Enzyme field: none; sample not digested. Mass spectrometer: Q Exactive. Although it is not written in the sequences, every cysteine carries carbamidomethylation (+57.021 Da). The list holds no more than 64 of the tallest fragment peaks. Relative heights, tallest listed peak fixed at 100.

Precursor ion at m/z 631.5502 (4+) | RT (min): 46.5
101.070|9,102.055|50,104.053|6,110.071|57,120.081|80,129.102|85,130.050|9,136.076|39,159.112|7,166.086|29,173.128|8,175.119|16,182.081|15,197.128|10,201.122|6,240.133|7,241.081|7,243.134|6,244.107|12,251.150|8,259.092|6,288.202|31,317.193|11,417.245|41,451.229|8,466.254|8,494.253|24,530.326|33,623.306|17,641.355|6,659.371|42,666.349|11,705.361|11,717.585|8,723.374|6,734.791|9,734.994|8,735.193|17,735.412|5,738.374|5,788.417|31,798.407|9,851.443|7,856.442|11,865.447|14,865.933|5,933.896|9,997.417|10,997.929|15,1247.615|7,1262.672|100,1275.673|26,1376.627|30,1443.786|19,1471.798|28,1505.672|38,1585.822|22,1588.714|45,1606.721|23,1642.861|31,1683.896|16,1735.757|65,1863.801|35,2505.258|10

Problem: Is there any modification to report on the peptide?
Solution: None to report.

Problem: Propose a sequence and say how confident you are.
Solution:
1) GWLHPEDRGQAEETEEELEIR, near certain

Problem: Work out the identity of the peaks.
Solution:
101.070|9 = immonium Q,102.055|50 = immonium E,104.053|6 = ?,110.071|57 = immonium H,120.081|80 = ?,129.102|85 = ?,130.050|9 = ?,136.076|39 = ?,159.112|7 = ?,166.086|29 = ?,173.128|8 = ?,175.119|16 = y1,182.081|15 = ?,197.128|10 = ?,201.122|6 = ?,240.133|7 = ?,241.081|7 = ?,243.134|6 = ?,244.107|12 = b2,251.150|8 = ?,259.092|6 = ?,288.202|31 = y2,317.193|11 = ?,417.245|41 = y3,451.229|8 = ?,466.254|8 = a4,494.253|24 = b4,530.326|33 = y4,623.306|17 = ?,641.355|6 = y5-H2O,659.371|42 = y5,666.349|11 = ?,705.361|11 = ?,717.585|8 = ?,723.374|6 = ?,734.791|9 = ?,734.994|8 = ?,735.193|17 = ?,735.412|5 = ?,738.374|5 = ?,788.417|31 = y6,798.407|9 = ?,851.443|7 = ?,856.442|11 = ?,865.447|14 = ?,865.933|5 = ?,933.896|9 = ?,997.417|10 = b17++,997.929|15 = ?,1247.615|7 = b11,1262.672|100 = ?,1275.673|26 = ?,1376.627|30 = b12,1443.786|19 = ?,1471.798|28 = ?,1505.672|38 = b13,1585.822|22 = ?,1588.714|45 = b14-H2O,1606.721|23 = b14,1642.861|31 = ?,1683.896|16 = ?,1735.757|65 = b15,1863.801|35 = ?,2505.258|10 = ?

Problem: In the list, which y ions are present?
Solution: y1, y2, y3, y4, y5 and y6.